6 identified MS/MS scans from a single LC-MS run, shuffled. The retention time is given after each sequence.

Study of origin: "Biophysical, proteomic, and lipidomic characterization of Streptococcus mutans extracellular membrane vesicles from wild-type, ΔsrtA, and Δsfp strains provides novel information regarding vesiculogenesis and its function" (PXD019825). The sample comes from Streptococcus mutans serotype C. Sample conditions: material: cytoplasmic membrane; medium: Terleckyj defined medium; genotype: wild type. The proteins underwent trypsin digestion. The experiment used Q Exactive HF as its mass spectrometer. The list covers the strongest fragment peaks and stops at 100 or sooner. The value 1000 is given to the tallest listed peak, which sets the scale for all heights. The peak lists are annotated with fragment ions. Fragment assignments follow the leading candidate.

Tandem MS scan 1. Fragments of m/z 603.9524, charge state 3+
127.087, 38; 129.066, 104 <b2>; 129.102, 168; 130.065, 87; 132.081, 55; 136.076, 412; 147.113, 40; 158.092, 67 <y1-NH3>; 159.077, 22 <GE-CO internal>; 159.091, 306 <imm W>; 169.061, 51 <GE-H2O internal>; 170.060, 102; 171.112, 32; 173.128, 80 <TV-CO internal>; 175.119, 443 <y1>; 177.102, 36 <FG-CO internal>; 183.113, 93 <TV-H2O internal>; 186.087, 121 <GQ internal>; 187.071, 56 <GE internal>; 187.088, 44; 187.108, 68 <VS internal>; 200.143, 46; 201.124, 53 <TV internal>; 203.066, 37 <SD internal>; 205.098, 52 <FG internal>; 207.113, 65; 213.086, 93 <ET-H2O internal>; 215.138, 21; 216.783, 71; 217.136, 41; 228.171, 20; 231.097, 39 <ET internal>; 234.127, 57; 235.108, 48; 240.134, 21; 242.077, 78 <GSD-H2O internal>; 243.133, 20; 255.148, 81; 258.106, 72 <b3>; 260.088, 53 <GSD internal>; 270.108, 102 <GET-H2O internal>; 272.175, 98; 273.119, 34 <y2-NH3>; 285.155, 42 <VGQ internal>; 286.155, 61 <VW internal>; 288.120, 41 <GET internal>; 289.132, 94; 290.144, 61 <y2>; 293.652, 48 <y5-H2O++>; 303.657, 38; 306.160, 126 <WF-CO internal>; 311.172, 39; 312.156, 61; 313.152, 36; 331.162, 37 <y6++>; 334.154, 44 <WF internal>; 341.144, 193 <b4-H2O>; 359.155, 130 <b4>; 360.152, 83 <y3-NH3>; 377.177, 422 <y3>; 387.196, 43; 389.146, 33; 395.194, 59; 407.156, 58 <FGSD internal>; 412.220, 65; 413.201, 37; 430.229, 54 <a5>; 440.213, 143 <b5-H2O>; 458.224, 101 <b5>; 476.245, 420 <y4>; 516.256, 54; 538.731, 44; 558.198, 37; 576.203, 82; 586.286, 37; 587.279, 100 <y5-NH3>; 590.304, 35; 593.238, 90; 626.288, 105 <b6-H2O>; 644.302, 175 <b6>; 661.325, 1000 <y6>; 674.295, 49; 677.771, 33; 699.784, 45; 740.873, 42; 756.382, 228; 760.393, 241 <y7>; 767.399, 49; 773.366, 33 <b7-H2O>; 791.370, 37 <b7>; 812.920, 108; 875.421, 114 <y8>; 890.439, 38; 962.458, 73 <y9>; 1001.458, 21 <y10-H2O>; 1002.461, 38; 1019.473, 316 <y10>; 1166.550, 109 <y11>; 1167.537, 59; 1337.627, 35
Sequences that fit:
1. AGETVWFGSDVGQVSDR: 99%
Recorded at 76.8 min

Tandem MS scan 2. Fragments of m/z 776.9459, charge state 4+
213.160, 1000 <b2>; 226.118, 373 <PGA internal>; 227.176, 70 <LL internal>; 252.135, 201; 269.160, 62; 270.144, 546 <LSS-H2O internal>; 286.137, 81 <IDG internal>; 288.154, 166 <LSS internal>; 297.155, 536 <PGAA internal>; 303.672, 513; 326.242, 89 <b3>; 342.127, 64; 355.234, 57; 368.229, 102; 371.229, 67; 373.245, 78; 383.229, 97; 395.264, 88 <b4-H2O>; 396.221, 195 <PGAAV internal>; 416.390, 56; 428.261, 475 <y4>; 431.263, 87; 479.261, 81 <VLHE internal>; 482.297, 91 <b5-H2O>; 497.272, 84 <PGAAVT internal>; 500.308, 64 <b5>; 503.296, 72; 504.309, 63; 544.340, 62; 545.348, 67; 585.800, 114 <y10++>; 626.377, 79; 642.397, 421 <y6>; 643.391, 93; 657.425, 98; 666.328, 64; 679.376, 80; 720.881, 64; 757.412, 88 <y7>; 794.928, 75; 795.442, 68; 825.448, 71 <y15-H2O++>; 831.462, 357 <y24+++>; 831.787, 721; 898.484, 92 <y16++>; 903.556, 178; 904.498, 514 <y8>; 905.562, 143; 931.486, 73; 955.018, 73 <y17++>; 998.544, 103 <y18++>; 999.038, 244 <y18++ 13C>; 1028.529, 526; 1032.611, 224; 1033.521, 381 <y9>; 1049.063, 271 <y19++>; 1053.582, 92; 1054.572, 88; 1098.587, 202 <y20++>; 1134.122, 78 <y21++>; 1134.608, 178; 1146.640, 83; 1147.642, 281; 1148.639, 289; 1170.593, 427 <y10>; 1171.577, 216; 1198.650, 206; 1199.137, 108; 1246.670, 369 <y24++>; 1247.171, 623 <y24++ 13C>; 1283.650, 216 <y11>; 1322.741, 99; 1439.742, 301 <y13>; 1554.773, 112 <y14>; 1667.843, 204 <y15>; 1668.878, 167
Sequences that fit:
1. VLLSSLPGAAVTSIKIDGVLHEFDTIPGVR: 90%
Probably co-isolated: MSWDGAFVILNGLK, 2+, precursor 775.91. Ions: y5 544.340, y6 657.425, y8 903.556, y11 1146.640
Recorded at 122.9 min

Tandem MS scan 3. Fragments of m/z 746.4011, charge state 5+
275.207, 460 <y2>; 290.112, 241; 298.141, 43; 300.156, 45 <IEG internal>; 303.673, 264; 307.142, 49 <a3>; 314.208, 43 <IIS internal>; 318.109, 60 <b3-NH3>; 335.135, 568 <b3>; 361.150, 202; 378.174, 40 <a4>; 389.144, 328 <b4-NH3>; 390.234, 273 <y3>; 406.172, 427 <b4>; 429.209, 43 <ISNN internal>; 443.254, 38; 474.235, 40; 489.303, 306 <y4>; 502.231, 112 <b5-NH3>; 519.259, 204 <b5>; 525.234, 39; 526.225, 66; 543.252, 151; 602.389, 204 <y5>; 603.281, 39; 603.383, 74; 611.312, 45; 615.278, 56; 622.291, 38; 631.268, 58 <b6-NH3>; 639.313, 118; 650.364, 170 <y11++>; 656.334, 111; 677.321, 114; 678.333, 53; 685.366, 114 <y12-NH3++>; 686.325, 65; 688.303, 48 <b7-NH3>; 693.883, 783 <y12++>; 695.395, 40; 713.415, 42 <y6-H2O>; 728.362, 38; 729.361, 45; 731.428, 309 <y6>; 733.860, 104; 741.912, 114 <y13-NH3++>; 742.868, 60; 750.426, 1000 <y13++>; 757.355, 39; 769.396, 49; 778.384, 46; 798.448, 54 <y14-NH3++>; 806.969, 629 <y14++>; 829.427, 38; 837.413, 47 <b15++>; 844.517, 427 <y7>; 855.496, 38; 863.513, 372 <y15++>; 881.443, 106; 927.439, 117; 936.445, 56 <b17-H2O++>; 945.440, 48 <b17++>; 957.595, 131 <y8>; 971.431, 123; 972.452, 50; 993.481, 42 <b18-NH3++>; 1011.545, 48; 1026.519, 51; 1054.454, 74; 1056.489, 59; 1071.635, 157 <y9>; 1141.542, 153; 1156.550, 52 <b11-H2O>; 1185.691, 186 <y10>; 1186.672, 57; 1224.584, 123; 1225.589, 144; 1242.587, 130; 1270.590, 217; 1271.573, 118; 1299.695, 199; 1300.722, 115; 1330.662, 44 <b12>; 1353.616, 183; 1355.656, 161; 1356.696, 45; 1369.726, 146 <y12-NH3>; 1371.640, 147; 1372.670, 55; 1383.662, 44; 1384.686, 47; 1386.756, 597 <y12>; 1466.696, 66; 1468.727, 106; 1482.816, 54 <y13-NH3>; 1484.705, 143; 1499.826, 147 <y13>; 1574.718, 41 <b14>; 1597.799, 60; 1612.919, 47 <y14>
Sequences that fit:
1. GNYAIEGINELRDEVDTLLIISNNNLLEIVDKK: 99%
Recorded at 161.8 min

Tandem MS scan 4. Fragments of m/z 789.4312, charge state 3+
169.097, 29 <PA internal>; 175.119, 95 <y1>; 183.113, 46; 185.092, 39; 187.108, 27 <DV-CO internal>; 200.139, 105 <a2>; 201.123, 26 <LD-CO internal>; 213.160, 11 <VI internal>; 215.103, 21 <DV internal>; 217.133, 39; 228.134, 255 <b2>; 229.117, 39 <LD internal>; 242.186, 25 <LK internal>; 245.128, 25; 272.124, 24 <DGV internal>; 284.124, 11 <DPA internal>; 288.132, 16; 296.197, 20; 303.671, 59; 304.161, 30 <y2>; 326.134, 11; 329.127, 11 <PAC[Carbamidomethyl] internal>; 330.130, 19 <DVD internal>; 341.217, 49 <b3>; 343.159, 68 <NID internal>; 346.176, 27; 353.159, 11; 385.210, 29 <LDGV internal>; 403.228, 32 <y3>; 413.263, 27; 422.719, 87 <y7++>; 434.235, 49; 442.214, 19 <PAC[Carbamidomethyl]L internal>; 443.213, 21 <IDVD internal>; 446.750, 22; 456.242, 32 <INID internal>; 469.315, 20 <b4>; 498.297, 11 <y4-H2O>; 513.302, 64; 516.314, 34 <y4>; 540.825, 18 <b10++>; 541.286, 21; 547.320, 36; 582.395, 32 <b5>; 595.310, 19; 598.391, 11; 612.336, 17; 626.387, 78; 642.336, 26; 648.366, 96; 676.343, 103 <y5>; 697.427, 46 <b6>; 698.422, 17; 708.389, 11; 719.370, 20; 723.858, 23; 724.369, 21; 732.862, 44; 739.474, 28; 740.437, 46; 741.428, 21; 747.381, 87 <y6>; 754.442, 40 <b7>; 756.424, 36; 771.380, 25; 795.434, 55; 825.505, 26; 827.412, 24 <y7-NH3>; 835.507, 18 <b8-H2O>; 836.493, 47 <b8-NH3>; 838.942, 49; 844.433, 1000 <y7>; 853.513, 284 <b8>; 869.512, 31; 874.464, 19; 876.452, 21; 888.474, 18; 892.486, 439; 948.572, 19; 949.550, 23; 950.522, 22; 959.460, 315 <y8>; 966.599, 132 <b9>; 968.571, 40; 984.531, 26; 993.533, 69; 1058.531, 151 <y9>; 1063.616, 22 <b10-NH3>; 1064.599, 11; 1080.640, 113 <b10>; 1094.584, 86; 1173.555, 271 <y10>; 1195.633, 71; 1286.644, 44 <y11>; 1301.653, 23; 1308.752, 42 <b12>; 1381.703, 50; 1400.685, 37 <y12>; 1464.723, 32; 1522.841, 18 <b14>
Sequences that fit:
1. LNLKLDGVINIDVDPAC[Carbamidomethyl]LVER: 99%
Probably co-isolated: VKDGKDILDTDTYIVVWTTTPFTITASR, 4+, precursor 789.92. Ions: y4 434.235, y5 547.320, y6 648.366, b7 756.424, y7 795.434, b8 869.512, y8 892.486, b9 984.531, y9 993.533, y10 1094.584, y11 1195.633, b12 1301.653, y12 1381.703, b13 1464.723
Recorded at 118.8 min

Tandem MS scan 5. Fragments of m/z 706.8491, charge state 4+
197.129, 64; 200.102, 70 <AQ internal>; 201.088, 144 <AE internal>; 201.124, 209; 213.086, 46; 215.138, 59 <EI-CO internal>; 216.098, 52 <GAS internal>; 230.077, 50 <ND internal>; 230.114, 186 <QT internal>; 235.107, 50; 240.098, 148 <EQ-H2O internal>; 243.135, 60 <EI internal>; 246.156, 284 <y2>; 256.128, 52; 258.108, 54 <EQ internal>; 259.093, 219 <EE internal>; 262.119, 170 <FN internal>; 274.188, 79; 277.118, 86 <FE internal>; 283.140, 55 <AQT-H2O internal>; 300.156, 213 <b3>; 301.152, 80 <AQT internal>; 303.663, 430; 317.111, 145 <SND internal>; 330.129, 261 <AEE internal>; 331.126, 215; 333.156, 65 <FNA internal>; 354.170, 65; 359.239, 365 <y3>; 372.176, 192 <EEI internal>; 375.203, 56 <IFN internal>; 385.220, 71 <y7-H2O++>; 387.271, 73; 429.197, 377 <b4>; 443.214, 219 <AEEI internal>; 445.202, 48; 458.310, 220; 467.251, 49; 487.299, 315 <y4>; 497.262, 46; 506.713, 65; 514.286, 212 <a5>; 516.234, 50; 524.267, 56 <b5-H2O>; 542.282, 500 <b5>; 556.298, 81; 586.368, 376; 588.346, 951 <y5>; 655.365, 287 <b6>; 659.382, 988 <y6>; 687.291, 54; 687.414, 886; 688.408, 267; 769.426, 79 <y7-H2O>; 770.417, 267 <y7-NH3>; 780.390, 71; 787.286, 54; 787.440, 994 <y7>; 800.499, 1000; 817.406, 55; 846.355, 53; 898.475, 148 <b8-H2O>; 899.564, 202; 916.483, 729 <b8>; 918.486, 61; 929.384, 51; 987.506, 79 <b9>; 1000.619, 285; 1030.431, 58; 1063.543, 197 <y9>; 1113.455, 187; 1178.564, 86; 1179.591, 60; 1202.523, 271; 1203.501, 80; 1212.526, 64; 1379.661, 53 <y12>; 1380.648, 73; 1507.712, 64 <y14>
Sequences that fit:
1. VAEEIIFNAQTTGASNDFEQATQLAR: 99%
Recorded at 99.7 min

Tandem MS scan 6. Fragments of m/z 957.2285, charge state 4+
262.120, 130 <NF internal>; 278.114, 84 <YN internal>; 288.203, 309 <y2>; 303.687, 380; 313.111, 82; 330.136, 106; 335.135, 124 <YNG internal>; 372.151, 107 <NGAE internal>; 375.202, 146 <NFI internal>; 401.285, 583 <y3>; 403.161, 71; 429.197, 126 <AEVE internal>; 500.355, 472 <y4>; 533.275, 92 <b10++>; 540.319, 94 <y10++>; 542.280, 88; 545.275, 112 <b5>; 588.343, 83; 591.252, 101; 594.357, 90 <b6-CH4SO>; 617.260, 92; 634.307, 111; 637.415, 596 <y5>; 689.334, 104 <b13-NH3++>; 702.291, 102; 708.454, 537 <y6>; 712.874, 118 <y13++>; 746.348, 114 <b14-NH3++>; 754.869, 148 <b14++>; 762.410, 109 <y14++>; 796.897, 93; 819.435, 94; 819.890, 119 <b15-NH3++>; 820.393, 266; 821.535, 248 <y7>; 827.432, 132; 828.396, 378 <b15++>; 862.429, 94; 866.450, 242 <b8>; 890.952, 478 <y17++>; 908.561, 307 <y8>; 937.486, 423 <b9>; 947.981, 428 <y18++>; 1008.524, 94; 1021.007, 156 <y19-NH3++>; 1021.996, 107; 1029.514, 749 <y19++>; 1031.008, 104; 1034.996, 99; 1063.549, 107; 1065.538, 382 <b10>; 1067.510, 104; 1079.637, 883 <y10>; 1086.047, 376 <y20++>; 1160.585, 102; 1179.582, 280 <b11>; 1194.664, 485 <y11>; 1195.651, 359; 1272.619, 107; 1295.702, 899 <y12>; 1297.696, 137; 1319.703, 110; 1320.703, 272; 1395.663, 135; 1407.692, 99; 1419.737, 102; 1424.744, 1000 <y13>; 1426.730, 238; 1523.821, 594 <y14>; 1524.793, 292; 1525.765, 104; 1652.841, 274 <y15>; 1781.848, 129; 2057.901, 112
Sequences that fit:
1. VM[Oxidation]LNALHAAQNSQNFIYNGAEVETDGNSLAHVILR: 99%
Recorded at 99.9 min